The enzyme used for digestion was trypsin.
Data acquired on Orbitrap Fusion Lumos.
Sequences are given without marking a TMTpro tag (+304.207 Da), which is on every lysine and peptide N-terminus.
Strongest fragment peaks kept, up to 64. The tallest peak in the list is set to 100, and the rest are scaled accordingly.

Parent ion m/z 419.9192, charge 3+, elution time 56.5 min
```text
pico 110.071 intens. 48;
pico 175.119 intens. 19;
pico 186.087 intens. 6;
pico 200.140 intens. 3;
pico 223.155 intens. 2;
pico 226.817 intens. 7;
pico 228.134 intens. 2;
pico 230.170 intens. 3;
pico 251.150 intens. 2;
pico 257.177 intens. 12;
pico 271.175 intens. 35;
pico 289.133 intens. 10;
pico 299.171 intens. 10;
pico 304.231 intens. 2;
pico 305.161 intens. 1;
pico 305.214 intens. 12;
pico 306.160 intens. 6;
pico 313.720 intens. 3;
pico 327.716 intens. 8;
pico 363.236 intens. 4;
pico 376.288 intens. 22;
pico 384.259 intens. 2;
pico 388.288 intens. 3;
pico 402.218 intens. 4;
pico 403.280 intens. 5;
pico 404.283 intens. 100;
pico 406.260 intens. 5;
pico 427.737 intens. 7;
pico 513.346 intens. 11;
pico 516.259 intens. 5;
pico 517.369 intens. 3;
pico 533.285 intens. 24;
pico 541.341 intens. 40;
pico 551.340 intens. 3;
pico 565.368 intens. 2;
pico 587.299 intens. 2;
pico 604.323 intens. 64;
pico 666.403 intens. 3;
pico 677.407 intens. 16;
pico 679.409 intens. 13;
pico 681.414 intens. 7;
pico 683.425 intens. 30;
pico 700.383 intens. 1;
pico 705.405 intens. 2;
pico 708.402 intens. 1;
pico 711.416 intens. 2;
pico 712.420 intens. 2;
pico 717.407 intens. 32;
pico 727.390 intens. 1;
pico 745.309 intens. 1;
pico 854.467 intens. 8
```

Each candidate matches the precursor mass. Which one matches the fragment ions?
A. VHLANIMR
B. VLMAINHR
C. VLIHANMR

Choice A, VHLANIMR. How many b and y ions does each candidate match? 12 for A, 5 for B and 7 for C.

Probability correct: 99%
Identified fragments:
b1	404.283
y5	604.323
imm. H	110.071
b2	541.341
b2^2	271.175
y6	717.407
y4	533.285
a1	376.288
y1	175.119
intact tag	305.214
a2	513.346
y2-17	289.133
internal-LAN	299.171
y7	854.467
b3^2	327.716
y7^2	427.737
internal-AN	186.087
y2	306.160
y4-17	516.259
y3-17	402.218
b4^2	363.236
internal-NI-28	200.140
y5-17	587.299
internal-HL-28	223.155
internal-HL	251.150
internal-NI	228.134
y6-17	700.383